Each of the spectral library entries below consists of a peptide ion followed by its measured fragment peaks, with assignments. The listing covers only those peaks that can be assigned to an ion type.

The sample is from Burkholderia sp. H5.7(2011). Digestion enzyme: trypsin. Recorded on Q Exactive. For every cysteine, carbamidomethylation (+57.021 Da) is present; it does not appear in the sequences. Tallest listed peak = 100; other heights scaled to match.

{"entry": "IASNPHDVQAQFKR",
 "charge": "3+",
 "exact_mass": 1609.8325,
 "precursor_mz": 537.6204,
 "mzs": [120.0811,131.0817,157.1339,159.0769,175.1193,185.1287,200.1399,202.0830,207.1251,228.1342,235.1190,244.1655,253.0938,272.1615,303.2150,350.1458,449.2180,450.2877,496.2700,564.8000,578.3423,604.8171,613.3265,649.3824,661.8369,670.3459,705.3509,713.8649,740.3819,740.8743,749.3829,760.4116,777.4389,876.5072,974.4994,991.5328,1128.5947,1225.6460],
 "intensities": [4,5,49,10,33,32,11,10,9,7,24,4,5,4,7,12,5,9,6,40,11,11,100,21,4,5,9,38,7,15,58,4,21,24,5,44,14,10],
 "annotation": ["Imm-F","AS-CO internal","a2","AS internal","y1","b2","VQ-CO internal","SN internal","PH-CO internal","VQ internal","PH internal","a3","HD internal","b3","y2","PHD internal","PHDV internal","y3","y8(2+)","y9(2+)","y4","y10-NH3(2+)","y10(2+)","y5","y11-NH3(2+)","y11(2+)","y12-NH3(2+)","y12(2+)","y13-H2O(2+)","y13-NH3(2+)","y13(2+)","y6-NH3","y6","y7","y8-NH3","y8","y9","y10"]}
Conf.: high, 99%

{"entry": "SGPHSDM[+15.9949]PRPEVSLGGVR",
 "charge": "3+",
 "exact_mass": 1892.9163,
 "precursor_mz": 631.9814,
 "mzs": [175.1194,214.1195,224.1028,242.1125,351.1781,361.1596,379.1728,466.2064,491.2151,551.6095,553.2372,563.2179,581.2305,583.8367,583.9623,588.3453,602.9708,604.2665,610.6476,625.3557,625.9757,657.3569,682.8710,687.4178,714.8687,726.3853,728.2674,749.3767,758.3840,794.9156,810.8750,811.3752,818.3939,826.9122,866.4415,875.4286,913.5095],
 "intensities": [14,4,10,4,14,3,14,7,4,17,6,3,13,12,32,5,14,3,100,33,24,26,14,6,14,52,3,4,53,32,4,5,2,28,2,5,17],
 "annotation": ["y1","a3","b3-H2O","b3","a4","b4-H2O","b4","b5","b9(2+)","y15(3+)","a6","b6-H2O","b6","y11(2+)","y16(3+)","y6","y17(3+)","b11(2+)","precursor-CH4SO(3+)","y12-CH4SO(2+)","precursor-H2O(3+)","y12(2+)","y13-CH4SO(2+)","y7","y13(2+)","y14-CH4SO(2+)","b7","y14-H2O(2+)","y14(2+)","y15-CH4SO(2+)","b16(2+)","b16(2+)+i","y15-NH3(2+)","y15(2+)","y16-H2O(2+)","y16(2+)","y9"]}
Conf.: high, 99%

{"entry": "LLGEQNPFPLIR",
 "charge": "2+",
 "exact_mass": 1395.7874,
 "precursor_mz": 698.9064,
 "mzs": [101.0713,102.0555,120.0813,143.1182,158.0927,159.0765,171.1134,175.1195,187.0718,199.1809,227.1758,240.0982,243.1091,258.1084,284.1978,288.2047,297.1191,300.1562,315.1299,371.7339,385.2446,401.2878,413.2393,428.2160,481.3151,498.3407,541.2986,638.3176,645.4105,655.3408,742.4626,839.4761,856.5052,967.5414,984.5653,1113.6135,1153.6095,1170.6321],
 "intensities": [9,4,26,3,3,4,5,28,11,53,24,4,8,4,12,6,5,5,12,3,5,4,5,6,7,40,3,3,8,3,100,4,39,7,24,5,4,48],
 "annotation": ["Imm-Q","Imm-E","Imm-F","LG-CO internal","y1-NH3","GE-CO internal","LG internal","y1","GE internal","a2","b2","EQ-H2O internal","QN internal","EQ internal","b3","y2","GEQ-H2O internal","LGE internal","GEQ internal","y6(2+)","a4","y3","b4","LGEQ internal","y4-NH3","y4","b5","b6-NH3","y5","b6","y6","y7-NH3","y7","y8-NH3","y8","y9","y10-NH3","y10"]}
Conf.: high, 99%

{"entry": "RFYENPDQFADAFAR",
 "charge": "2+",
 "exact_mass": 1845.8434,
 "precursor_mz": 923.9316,
 "mzs": [136.0760,157.1083,158.0927,175.1193,191.1173,219.1139,229.1294,246.1561,265.1187,287.1507,293.1133,334.1393,341.1476,376.1972,393.2268,447.2336,464.2621,467.2431,525.7412,562.2666,568.2875,596.2866,599.2731,674.2821,682.3345,692.3004,692.8046,710.3270,797.4036,905.3865,907.4333,908.4301,914.9413,915.4193,1023.4591,1050.4705,1137.5392,1197.5336,1234.5621,1251.5780,1268.5714,1366.5818,1380.6084,1383.6002,1454.6376,1543.6962,1601.7069,1672.7179,1673.7432,1690.7483],
 "intensities": [5,9,2,33,1,2,8,2,4,2,2,1,2,6,2,1,100,2,2,2,4,21,4,2,1,2,2,16,2,8,7,8,8,62,2,9,16,2,4,15,5,8,2,57,6,3,2,7,7,9],
 "annotation": ["Imm-Y","y1-H2O","y1-NH3","y1","FA-CO internal","FA internal","y2-NH3","y2","YE-CO internal","b2-NH3","YE internal","FAD internal","ENP internal","y3-NH3","y3","y4-NH3","y4","b3","b8(2+)","y5-NH3","a4","b4","b9(2+)","PDQFAD internal","a5","b11(2+)","b11(2+)+i","b5","y7","b7-NH3","y8-H2O","y8-NH3","precursor-H2O(2+)","precursor-NH3(2+)","y9-NH3","b8","y10","b9","y11-NH3","y11","b10","b11-NH3","y12","b11","b12","y13","b13","b14","y14-NH3","y14"]}
Conf.: high, 99%

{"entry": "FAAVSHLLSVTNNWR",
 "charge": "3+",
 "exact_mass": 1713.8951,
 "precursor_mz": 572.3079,
 "mzs": [120.0812,143.1178,158.0915,159.0923,159.1133,171.1133,175.1198,187.1086,191.1182,197.1039,216.0987,219.1132,223.1562,225.0986,229.0935,251.1510,290.1502,307.1596,324.1668,338.1829,361.2011,395.2052,437.2519,451.2675,458.2194,475.2417,589.2850,613.3101,620.3360,620.8379,663.8526,673.3121,690.3294,726.3976,748.9026,784.4180,789.4005,876.4344,908.5065,926.5116,971.5126,972.4965,989.5181,990.5208,1102.6030,1103.6071,1240.6787],
 "intensities": [100,3,1,2,2,2,5,1,34,4,2,20,2,9,6,4,3,2,3,7,2,7,2,2,1,4,8,2,3,4,2,1,16,3,2,2,6,23,3,2,1,2,22,23,11,14,2],
 "annotation": ["Imm-F","AV-CO internal","y1-NH3","Imm-W","VS-CO internal","AV internal","y1","VS internal","a2","SH-CO internal","TN internal","b2","HL-CO internal","SH internal","NN internal","HL internal","b3","b6(2+)","VSH internal","SHL internal","y2","y6(2+)","VSHL internal","SHLL internal","y3-NH3","y3","y4","b6","y10(2+)","b12(2+)","y11(2+)","y5-NH3","y5","b7","y13(2+)","y14(2+)","y6","y7","b9-H2O","b9","y8-H2O","y8-NH3","y8","y8+i","y9","y9+i","b12"]}
Conf.: high, 99%